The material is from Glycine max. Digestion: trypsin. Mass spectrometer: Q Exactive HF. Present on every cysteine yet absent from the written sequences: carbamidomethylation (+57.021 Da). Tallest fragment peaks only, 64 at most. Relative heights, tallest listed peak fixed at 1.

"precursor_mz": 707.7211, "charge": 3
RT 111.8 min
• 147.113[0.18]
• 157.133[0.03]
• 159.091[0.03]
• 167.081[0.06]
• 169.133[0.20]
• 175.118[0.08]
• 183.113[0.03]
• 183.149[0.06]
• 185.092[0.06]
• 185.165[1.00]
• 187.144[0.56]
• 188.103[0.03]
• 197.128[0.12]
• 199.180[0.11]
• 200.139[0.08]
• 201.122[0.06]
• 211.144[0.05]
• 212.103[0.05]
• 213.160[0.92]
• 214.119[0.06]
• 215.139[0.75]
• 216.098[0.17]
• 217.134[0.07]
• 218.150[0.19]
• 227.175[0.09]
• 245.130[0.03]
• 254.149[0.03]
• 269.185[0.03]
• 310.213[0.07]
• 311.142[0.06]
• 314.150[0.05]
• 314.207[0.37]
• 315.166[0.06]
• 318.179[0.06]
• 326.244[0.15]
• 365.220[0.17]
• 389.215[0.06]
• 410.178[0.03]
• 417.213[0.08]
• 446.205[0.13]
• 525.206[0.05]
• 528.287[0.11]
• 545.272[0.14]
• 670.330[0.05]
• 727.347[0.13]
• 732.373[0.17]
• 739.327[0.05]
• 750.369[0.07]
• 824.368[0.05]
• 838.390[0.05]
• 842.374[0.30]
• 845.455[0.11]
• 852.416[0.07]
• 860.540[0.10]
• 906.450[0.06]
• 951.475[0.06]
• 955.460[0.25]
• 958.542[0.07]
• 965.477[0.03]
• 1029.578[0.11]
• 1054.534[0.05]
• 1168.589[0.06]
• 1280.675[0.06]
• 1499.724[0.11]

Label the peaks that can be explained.
147.113 y1, 218.150 y2, 365.220 y3, 183.113 y3^2, 528.287 y4, 732.373 y6, 845.455 y7, 958.542 y8, 1029.578 y9, 1280.675 y12, 213.160 b2, 326.244 b3, 200.139 y2-H2O, 201.122 y2-NH3, 185.165 a2, 315.166 internal VNT, 318.179 internal IGF

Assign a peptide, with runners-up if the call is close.
VLIVNTNSGGHAIIGFYFAK, probability 0.99